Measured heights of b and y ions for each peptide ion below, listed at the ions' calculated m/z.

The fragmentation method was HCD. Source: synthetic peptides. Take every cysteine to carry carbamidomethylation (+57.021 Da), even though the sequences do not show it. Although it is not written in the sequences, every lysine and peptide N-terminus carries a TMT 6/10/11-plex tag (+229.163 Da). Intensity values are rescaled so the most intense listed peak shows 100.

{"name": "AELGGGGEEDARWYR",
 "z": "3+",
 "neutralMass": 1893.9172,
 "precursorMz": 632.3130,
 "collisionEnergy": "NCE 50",
 "moz": [175.1190,301.2073,338.1823,376.2036,430.2499,524.2616,543.3340,600.3555,657.3769,714.3984,751.3998,771.4199,900.4624],
 "height": [81,46,22,23,100,31,20,15,13,12,2,11,3],
 "ann": ["y1","b1","y2","y5++","b2","y3","b3","b4","b5","b6","y5","b7","b8"]}

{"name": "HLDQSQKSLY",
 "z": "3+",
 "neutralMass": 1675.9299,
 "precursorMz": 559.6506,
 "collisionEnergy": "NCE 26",
 "moz": [182.0812,295.1652,298.1737,362.2030,367.2291,382.1973,405.7190,469.7483,480.3132,595.3401,648.3773,691.8932,723.3987,739.4551,748.4353,810.4307,867.5137,954.5458,1082.6044],
 "height": [32,18,36,82,18,5,50,32,18,64,100,77,32,73,32,18,32,36,5],
 "ann": ["y1","y2","b3++","b4++","b1","y3","b5++","b6++","b2","b3","b7++","b8++","b4","y4","b9++","b5","y5","y6","y7"]}

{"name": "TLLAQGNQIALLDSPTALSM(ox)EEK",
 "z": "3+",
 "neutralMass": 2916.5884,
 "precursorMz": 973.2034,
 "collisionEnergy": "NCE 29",
 "moz": [376.2757,444.3019,505.3183,557.3860,625.8286,628.4232,634.3609,756.4817,781.3963,813.5032,868.4283,927.5461,981.5124,1052.5496,1055.6046,1153.5972,1168.6887,1239.7258,1250.6500,1337.6820,1352.8099,1452.7090,1465.8939,1565.7930,1580.9209],
 "height": [67,11,33,44,44,56,33,67,22,22,100,44,44,22,89,11,67,67,100,33,44,67,11,11,22],
 "ann": ["y1","b2","y2","b3","y9++","b4","y3","b5","y4","b6","y5","b7","y6","y7","b8","y8","b9","b10","y9","y10","b11","y11","b12","y12","b13"]}

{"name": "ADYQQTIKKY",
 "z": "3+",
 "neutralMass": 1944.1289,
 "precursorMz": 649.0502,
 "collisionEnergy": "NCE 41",
 "moz": [182.0812,301.2073,416.2343,448.8021,505.3441,539.3391,555.8680,579.2976,619.8973,683.9266,703.9058,707.3562,765.4583,822.9717,835.4147,896.5970,936.4624,1009.6810,1049.5465,1110.7288,1238.7872],
 "height": [3,21,100,4,6,35,8,32,9,8,12,36,14,9,31,19,30,11,18,10,7],
 "ann": ["y1","b1","b2","y3++","y4++","y2","y5++","b3","y6++","y7++","b8++","b4","y8++","y9++","b5","y3","b6","y4","b7","y5","y6"]}

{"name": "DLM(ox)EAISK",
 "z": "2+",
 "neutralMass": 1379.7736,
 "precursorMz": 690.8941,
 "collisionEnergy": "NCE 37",
 "moz": [345.1971,376.2757,458.2812,463.3078,576.3918,605.3166,647.4290,734.3592,776.4716,805.3963,918.4804,923.5070,1005.5124,1036.5909],
 "height": [100,39,46,75,34,8,43,11,25,12,7,5,2,3],
 "ann": ["b1","y1","b2","y2","y3","b3","y4","b4","y5","b5","b6","y6","b7","y7"]}

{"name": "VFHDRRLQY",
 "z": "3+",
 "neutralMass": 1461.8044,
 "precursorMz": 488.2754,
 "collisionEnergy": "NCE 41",
 "moz": [182.0812,307.1866,329.2386,364.7001,368.2166,442.7506,476.3070,567.7938,577.3432,613.3660,728.3929,735.4260,884.4940],
 "height": [35,8,82,12,21,14,100,8,11,5,34,12,4],
 "ann": ["y1","b3++","b1","b4++","y5++","b5++","b2","y8++","b7++","b3","b4","y5","b5"]}